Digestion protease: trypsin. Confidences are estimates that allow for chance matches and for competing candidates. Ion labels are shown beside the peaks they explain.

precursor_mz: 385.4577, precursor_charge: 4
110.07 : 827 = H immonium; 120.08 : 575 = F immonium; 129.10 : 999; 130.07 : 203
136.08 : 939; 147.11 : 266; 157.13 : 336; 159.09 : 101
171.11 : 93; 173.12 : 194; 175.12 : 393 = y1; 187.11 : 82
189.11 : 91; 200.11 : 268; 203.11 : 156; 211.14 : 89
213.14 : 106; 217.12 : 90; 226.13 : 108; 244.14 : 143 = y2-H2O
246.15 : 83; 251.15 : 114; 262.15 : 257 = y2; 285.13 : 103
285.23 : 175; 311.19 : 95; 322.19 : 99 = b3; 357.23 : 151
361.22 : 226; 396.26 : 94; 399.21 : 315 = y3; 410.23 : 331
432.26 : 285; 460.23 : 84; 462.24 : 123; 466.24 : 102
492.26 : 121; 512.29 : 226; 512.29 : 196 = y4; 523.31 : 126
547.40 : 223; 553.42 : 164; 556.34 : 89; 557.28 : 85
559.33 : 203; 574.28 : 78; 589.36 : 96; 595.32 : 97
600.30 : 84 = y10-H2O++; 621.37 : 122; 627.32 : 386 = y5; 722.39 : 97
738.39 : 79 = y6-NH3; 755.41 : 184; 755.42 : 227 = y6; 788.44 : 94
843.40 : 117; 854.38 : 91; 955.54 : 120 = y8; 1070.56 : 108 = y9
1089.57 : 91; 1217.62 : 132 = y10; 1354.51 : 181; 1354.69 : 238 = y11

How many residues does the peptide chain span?
13 residues long.

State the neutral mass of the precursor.
The m/z less the proton mass (1.00728), all multiplied by 4, is 1537.802 Da.

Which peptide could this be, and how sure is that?
ALHFDTVKDIHSR
Estimated confidence: 99%

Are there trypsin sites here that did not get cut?
No cut occurred after K8, so the count is 1.